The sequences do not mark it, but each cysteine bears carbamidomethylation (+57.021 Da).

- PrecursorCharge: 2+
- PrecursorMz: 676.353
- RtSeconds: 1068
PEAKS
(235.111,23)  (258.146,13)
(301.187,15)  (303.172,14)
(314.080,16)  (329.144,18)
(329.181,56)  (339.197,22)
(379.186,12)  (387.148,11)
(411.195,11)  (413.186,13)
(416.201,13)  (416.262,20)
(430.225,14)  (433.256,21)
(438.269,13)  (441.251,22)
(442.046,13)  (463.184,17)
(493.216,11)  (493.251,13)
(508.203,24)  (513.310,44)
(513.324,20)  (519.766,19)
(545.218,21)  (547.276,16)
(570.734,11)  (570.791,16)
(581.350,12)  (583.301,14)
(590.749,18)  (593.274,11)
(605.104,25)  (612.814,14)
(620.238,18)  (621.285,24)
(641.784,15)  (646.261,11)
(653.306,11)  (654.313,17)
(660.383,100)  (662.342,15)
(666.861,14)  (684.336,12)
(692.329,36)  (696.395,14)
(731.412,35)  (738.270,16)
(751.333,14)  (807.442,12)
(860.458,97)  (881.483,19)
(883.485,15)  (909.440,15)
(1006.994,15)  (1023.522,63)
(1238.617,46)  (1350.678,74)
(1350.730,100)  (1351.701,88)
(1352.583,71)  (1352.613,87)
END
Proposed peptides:
1. ISGAYEAFPIGAR [99%]
Modifications: none
Monoisotopic mass: 1350.6932 Da
Backbone bonds with an ion: 9 of 12
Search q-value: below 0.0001
Precursor neutral mass: 1350.691 Da
Assigned peaks: 303.172 y3, 416.262 y4, 513.310 y5, 660.383 y6, 731.412 y7, 860.458 y8, 1023.522 y9, 1238.617 y12, 258.146 b3, 329.181 b4, 621.285 b6, 692.329 b7, 301.187 a4, 1351.701 precursor

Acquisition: The analysed material came from Akkermansia muciniphila ATCC BAA-835. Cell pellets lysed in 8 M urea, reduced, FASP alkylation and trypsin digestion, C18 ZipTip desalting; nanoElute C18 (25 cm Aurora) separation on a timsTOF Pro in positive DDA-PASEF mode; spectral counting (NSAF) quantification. Sample details: strain: ATCC BAA-835; treatment: monoculture; medium: BHI base medium; material: cell pellet; time: 24 h. Proteolysis: trypsin. Instrument of acquisition: timsTOF Pro.